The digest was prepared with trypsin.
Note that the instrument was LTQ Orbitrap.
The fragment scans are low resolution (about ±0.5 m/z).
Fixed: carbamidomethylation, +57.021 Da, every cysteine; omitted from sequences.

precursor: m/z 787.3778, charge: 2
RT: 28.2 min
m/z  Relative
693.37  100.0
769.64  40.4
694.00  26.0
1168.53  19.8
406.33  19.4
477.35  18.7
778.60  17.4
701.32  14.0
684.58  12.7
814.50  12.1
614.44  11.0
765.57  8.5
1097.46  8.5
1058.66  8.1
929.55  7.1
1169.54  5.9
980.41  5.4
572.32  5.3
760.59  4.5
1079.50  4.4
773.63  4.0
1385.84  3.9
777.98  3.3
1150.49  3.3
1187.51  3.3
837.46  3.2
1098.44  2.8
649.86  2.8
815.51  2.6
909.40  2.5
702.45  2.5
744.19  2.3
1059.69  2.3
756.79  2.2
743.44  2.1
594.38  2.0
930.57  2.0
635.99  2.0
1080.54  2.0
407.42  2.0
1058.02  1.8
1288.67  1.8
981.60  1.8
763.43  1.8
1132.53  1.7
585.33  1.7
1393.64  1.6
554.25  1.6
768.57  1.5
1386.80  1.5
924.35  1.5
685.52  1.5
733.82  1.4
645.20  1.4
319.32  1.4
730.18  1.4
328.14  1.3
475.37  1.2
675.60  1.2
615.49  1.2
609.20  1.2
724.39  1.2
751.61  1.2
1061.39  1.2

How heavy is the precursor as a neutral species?
It comes to 1572.741 Da, via (m/z − 1.00728) × 2.

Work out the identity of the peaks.
406.33: y3 +PQR[Label:13C(6)]
477.35: y4 +A
614.44: y5 +H
701.32: y6 +S
814.50: y7 +L
929.55: y8 +D
1058.66: y9 +E
1187.51: y10 +E
594.38: y10²⁺
1385.84: y12 +PT
693.37: y12²⁺
744.19: y13²⁺ +T
760.59: b7
1097.46: b10 +LSH
1168.53: b11 +A
1079.50: b10-H2O
1150.49: b11-H2O
684.58: y12-H2O²⁺ or y6-NH3
778.60: parent-H2O²⁺
407.42: y3 isotope
615.49: y5 isotope
702.45: y6 isotope
815.51: y7 isotope
930.57: y8 isotope
1059.69: y9 isotope
1080.54: b10-H2O isotope
1098.44: b10 isotope
1386.80: y12 isotope

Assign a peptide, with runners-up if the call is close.
STPTEEDLSHAPQR[Label:13C(6)] (near certain, 99%)